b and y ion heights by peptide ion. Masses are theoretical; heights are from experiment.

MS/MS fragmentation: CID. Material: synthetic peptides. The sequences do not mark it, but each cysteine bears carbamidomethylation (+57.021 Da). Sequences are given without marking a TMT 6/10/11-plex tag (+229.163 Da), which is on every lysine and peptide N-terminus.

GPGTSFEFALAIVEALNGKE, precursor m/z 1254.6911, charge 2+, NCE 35
mz:1236.65, height:100, annotation:b10
mz:1123.56, height:34, annotation:b9
mz:562.34, height:28, annotation:y3
mz:1181.16, height:25, annotation:b19(2+)
mz:1088.61, height:22, annotation:y8
mz:1307.68, height:22, annotation:b11
mz:1420.77, height:22, annotation:b12
mz:860.50, height:16, annotation:y6
mz:1052.53, height:12, annotation:b8
mz:1648.88, height:12, annotation:b14
mz:905.46, height:9, annotation:b7
mz:989.55, height:9, annotation:y7
mz:1201.70, height:9, annotation:y9
mz:1519.84, height:9, annotation:b13
mz:1719.92, height:9, annotation:b15
mz:676.38, height:6, annotation:y4
mz:776.41, height:6, annotation:b6
mz:789.47, height:6, annotation:y5
mz:866.99, height:6, annotation:y14(2+)
mz:1111.60, height:6, annotation:y19(2+)
mz:1272.74, height:6, annotation:y10
mz:1385.82, height:6, annotation:y11
mz:1456.86, height:6, annotation:y12
mz:1833.00, height:6, annotation:b16
mz:693.41, height:3, annotation:y11(2+)
mz:984.04, height:3, annotation:y16(2+)

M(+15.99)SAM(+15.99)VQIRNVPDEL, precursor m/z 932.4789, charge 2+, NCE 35
mz:802.41, height:100, annotation:b12(2+)
mz:866.93, height:50, annotation:b13(2+)
mz:473.22, height:25, annotation:y4
mz:696.37, height:25, annotation:b10(2+)

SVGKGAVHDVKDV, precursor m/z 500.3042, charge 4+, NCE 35
mz:471.27, height:100, annotation:y6(2+)
mz:437.26, height:49, annotation:b9(3+)
mz:529.34, height:47, annotation:b7(2+)
mz:479.81, height:19, annotation:b6(2+)
mz:556.32, height:19, annotation:y8(2+)
mz:590.37, height:16, annotation:y3
mz:444.29, height:15, annotation:b5(2+)
mz:398.92, height:12, annotation:b8(3+)
mz:804.47, height:9, annotation:y5
mz:597.87, height:8, annotation:b8(2+)
mz:627.71, height:8, annotation:b12(3+)
mz:470.28, height:7, annotation:b10(3+)
mz:689.44, height:7, annotation:y4
mz:345.22, height:3, annotation:y4(2+)
mz:473.29, height:3, annotation:b3
mz:415.78, height:2, annotation:b4(2+)
mz:584.83, height:2, annotation:y9(2+)
mz:589.37, height:2, annotation:b11(3+)
mz:655.39, height:2, annotation:b9(2+)
mz:841.50, height:2, annotation:y12(2+)
mz:561.34, height:1, annotation:y12(3+)

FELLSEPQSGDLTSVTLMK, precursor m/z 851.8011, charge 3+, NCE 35
mz:507.32, height:100, annotation:y2
mz:721.45, height:68, annotation:y4
mz:948.52, height:62, annotation:b6
mz:907.55, height:55, annotation:y6
mz:376.28, height:40, annotation:y1
mz:620.40, height:26, annotation:y3
mz:732.45, height:17, annotation:b4
mz:820.52, height:17, annotation:y5
mz:819.48, height:15, annotation:b5
mz:1024.56, height:15, annotation:y17(2+)
mz:968.02, height:13, annotation:y16(2+)
mz:803.44, height:11, annotation:y13(2+)
mz:619.37, height:9, annotation:b3
mz:377.24, height:8, annotation:b1
mz:506.28, height:8, annotation:b2
mz:1008.60, height:8, annotation:y7
mz:1173.64, height:6, annotation:b8
mz:1545.80, height:6, annotation:b12
mz:867.96, height:4, annotation:y14(2+)
mz:1432.72, height:4, annotation:b11
mz:1260.67, height:2, annotation:b9

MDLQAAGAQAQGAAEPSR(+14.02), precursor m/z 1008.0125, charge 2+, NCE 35
mz:1156.57, height:100, annotation:y12
mz:476.24, height:98, annotation:b2
mz:1539.79, height:93, annotation:y16
mz:1227.61, height:92, annotation:y13
mz:1298.64, height:90, annotation:y14
mz:717.38, height:87, annotation:b4
mz:1642.81, height:85, annotation:b15
mz:859.45, height:84, annotation:b6
mz:788.42, height:78, annotation:b5
mz:373.22, height:43, annotation:y3
mz:1115.57, height:40, annotation:b9
mz:987.51, height:38, annotation:b8
mz:1028.51, height:36, annotation:y10
mz:701.36, height:35, annotation:y7
mz:1314.67, height:35, annotation:b11
mz:1426.70, height:34, annotation:y15
mz:916.48, height:32, annotation:b7
mz:900.45, height:28, annotation:y9
mz:1186.61, height:25, annotation:b10
mz:589.32, height:23, annotation:b3
mz:1513.76, height:23, annotation:b14
mz:1654.81, height:23, annotation:y17
mz:1099.55, height:21, annotation:y11
mz:829.42, height:20, annotation:y8
mz:1442.73, height:16, annotation:b13
mz:502.26, height:9, annotation:y4
mz:1371.69, height:9, annotation:b12
mz:361.21, height:8, annotation:b1
mz:644.34, height:7, annotation:y6
mz:649.83, height:7, annotation:y14(2+)
mz:573.30, height:4, annotation:y5
mz:770.40, height:4, annotation:y16(2+)
mz:827.91, height:2, annotation:y17(2+)
mz:1826.89, height:2, annotation:b17
mz:450.73, height:1, annotation:y9(2+)
mz:713.86, height:1, annotation:y15(2+)

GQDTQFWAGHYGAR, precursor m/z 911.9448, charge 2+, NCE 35
mz:1293.61, height:100, annotation:y11
mz:530.28, height:92, annotation:b3
mz:731.36, height:34, annotation:y7
mz:759.38, height:29, annotation:b5
mz:1064.51, height:28, annotation:y9
mz:1163.57, height:21, annotation:b8
mz:660.32, height:20, annotation:y6
mz:1092.53, height:20, annotation:b7
mz:1220.59, height:19, annotation:b9
mz:760.86, height:18, annotation:b11(2+)
mz:789.37, height:14, annotation:b12(2+)
mz:679.33, height:13, annotation:b10(2+)
mz:415.25, height:11, annotation:b2
mz:1192.56, height:10, annotation:y10
mz:1648.77, height:10, annotation:b13
mz:631.32, height:9, annotation:b4
mz:824.89, height:9, annotation:b13(2+)
mz:917.44, height:9, annotation:y8
mz:466.24, height:8, annotation:y4
mz:603.30, height:8, annotation:y5
mz:1357.65, height:8, annotation:b10
mz:1408.64, height:8, annotation:y12
mz:287.19, height:4, annotation:b1
mz:1520.71, height:4, annotation:b11
mz:303.18, height:3, annotation:y3
mz:459.22, height:2, annotation:y8(2+)
mz:647.31, height:2, annotation:y11(2+)
mz:1536.70, height:2, annotation:y13
mz:1577.73, height:2, annotation:b12
mz:768.85, height:1, annotation:y13(2+)

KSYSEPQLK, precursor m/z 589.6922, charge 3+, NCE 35
mz:527.30, height:100, annotation:b5(2+)
mz:714.47, height:66, annotation:y4
mz:489.36, height:64, annotation:y2
mz:376.28, height:37, annotation:y1
mz:639.86, height:36, annotation:b7(2+)
mz:357.74, height:18, annotation:y4(2+)
mz:575.83, height:18, annotation:b6(2+)
mz:1053.60, height:18, annotation:b5
mz:462.78, height:17, annotation:b4(2+)
mz:419.27, height:12, annotation:b3(2+)
mz:696.40, height:12, annotation:b8(2+)
mz:617.42, height:8, annotation:y3
mz:930.55, height:7, annotation:y6
mz:337.73, height:4, annotation:b2(2+)
mz:547.31, height:4, annotation:y7(2+)
mz:294.22, height:3, annotation:b1(2+)
mz:843.51, height:3, annotation:y5
mz:924.56, height:3, annotation:b4
mz:188.64, height:2, annotation:y1(2+)
mz:674.46, height:2, annotation:b2
mz:837.52, height:2, annotation:b3
mz:1093.61, height:1, annotation:y7
mz:1180.64, height:1, annotation:y8

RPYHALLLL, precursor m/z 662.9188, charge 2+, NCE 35
mz:540.83, height:100, annotation:b7(2+)
mz:597.37, height:74, annotation:b8(2+)
mz:484.29, height:36, annotation:b6(2+)
mz:427.75, height:10, annotation:b5(2+)
mz:470.29, height:6, annotation:y8(2+)
mz:386.27, height:3, annotation:b1
mz:392.23, height:3, annotation:b4(2+)
mz:483.32, height:3, annotation:b2
mz:646.39, height:3, annotation:b3
mz:967.57, height:3, annotation:b6
mz:542.39, height:2, annotation:y5
mz:783.45, height:2, annotation:b4
mz:854.48, height:2, annotation:b5
mz:939.57, height:2, annotation:y8
mz:1080.65, height:2, annotation:b7
mz:358.27, height:1, annotation:y3

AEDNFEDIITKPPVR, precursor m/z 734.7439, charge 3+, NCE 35
mz:576.89, height:100, annotation:y8(2+)
mz:1050.46, height:51, annotation:b7
mz:468.29, height:36, annotation:y4
mz:829.48, height:32, annotation:y12(2+)
mz:926.60, height:29, annotation:y6
mz:867.97, height:24, annotation:b11(2+)
mz:545.28, height:22, annotation:b3
mz:1014.56, height:17, annotation:b14(2+)
mz:634.40, height:14, annotation:y9(2+)
mz:1039.68, height:11, annotation:y7
mz:659.32, height:10, annotation:b4
mz:806.39, height:9, annotation:b5
mz:935.43, height:9, annotation:b6
mz:520.34, height:7, annotation:y7(2+)
mz:825.55, height:7, annotation:y5
mz:1163.54, height:7, annotation:b8
mz:463.80, height:6, annotation:y6(2+)
mz:430.25, height:5, annotation:b2
mz:886.99, height:5, annotation:y13(2+)
mz:951.51, height:5, annotation:y14(2+)
mz:698.92, height:4, annotation:y10(2+)
mz:301.21, height:3, annotation:b1
mz:1152.77, height:3, annotation:y8
mz:772.46, height:2, annotation:y11(2+)
mz:1267.79, height:2, annotation:y9
mz:1276.63, height:2, annotation:b9
mz:413.28, height:1, annotation:y5(2+)
mz:1377.67, height:1, annotation:b10

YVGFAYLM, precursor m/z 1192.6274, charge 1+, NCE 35
mz:930.49, height:100, annotation:b6
mz:1043.58, height:96, annotation:b7
mz:767.43, height:62, annotation:b5
mz:696.39, height:34, annotation:b4
mz:492.30, height:14, annotation:b2
mz:549.32, height:13, annotation:b3
mz:393.23, height:9, annotation:b1
mz:800.40, height:2, annotation:y7

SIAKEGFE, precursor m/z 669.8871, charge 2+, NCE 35
mz:596.36, height:100, annotation:b7(2+)
mz:494.32, height:81, annotation:b5(2+)
mz:430.29, height:58, annotation:b2
mz:522.83, height:57, annotation:b6(2+)
mz:909.49, height:33, annotation:y6
mz:1022.57, height:22, annotation:y7
mz:317.20, height:21, annotation:b1
mz:838.45, height:20, annotation:y5
mz:501.32, height:16, annotation:b3
mz:481.19, height:12, annotation:y4
mz:858.58, height:3, annotation:b4
mz:295.13, height:2, annotation:y2
mz:1044.65, height:2, annotation:b6
mz:987.62, height:1, annotation:b5

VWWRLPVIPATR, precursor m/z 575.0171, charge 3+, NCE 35
mz:429.25, height:100, annotation:b4(2+)
mz:753.46, height:83, annotation:y7
mz:640.40, height:67, annotation:b8(2+)
mz:724.44, height:43, annotation:b10(2+)
mz:774.97, height:41, annotation:b11(2+)
mz:444.26, height:30, annotation:y4
mz:866.55, height:29, annotation:y8
mz:583.86, height:26, annotation:b7(2+)
mz:485.79, height:24, annotation:b5(2+)
mz:697.91, height:19, annotation:y11(2+)
mz:557.34, height:17, annotation:y5
mz:329.24, height:14, annotation:b1
mz:515.32, height:13, annotation:b2
mz:688.92, height:10, annotation:b9(2+)
mz:701.40, height:10, annotation:b3
mz:175.12, height:8, annotation:y1
mz:377.23, height:6, annotation:y7(2+)
mz:534.32, height:6, annotation:b6(2+)
mz:656.41, height:6, annotation:y6
mz:511.83, height:5, annotation:y9(2+)
mz:604.87, height:3, annotation:y10(2+)
mz:1279.79, height:3, annotation:b8
mz:222.63, height:2, annotation:y4(2+)
mz:1166.70, height:2, annotation:b7
mz:433.78, height:1, annotation:y8(2+)

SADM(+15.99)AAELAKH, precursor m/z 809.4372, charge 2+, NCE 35
mz:731.90, height:100, annotation:b10(2+)
mz:503.27, height:50, annotation:b3
mz:1115.61, height:25, annotation:y8
mz:697.46, height:21, annotation:y4
mz:792.38, height:20, annotation:b6
mz:513.33, height:16, annotation:y2
mz:584.37, height:15, annotation:y3
mz:921.42, height:13, annotation:b7
mz:1105.54, height:10, annotation:b9
mz:968.57, height:9, annotation:y7
mz:1034.50, height:9, annotation:b8
mz:897.54, height:7, annotation:y6
mz:1462.80, height:6, annotation:b10
mz:651.34, height:5, annotation:y10(2+)
mz:826.50, height:5, annotation:y5
mz:317.20, height:4, annotation:b1
mz:388.24, height:4, annotation:b2
mz:721.34, height:4, annotation:b5
mz:650.30, height:3, annotation:b4
mz:1230.64, height:3, annotation:y9
mz:615.82, height:2, annotation:y9(2+)
mz:1301.67, height:1, annotation:y10